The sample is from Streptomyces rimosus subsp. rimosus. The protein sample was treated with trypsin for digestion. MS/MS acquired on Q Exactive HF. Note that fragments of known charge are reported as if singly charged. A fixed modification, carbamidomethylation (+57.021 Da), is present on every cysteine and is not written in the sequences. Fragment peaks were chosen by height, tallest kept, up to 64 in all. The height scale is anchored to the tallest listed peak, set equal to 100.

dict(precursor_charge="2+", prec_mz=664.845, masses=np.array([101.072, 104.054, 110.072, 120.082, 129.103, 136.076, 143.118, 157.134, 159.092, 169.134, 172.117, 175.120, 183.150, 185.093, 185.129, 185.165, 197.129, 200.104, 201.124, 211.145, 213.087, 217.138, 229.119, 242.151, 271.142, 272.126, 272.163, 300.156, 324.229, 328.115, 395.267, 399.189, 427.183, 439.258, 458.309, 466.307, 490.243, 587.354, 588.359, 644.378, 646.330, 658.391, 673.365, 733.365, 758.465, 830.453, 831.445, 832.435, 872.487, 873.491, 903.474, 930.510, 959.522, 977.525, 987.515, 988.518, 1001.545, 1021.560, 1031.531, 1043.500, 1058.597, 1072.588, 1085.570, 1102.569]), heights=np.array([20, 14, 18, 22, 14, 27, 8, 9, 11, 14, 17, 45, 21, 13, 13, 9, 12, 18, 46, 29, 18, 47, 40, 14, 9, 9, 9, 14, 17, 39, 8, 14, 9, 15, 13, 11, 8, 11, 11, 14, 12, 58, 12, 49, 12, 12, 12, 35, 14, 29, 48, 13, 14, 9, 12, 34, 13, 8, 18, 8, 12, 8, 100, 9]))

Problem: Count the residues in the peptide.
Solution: Residue count: 12.

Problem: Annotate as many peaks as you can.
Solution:
m/z 175.120: y1 +R
m/z 458.309: y4 +AVL
m/z 587.354: y5 +E
m/z 658.391: y6 +A
m/z 872.487: y8 +DV
m/z 987.515: y9 +D
m/z 217.138: a2
m/z 104.054: imm. M

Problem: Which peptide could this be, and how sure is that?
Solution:
  MLPDDVAEAVLR (very high)

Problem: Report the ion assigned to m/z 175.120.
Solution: m/z 175.120 is identified as y1, representing the last residue (R), charge 1+.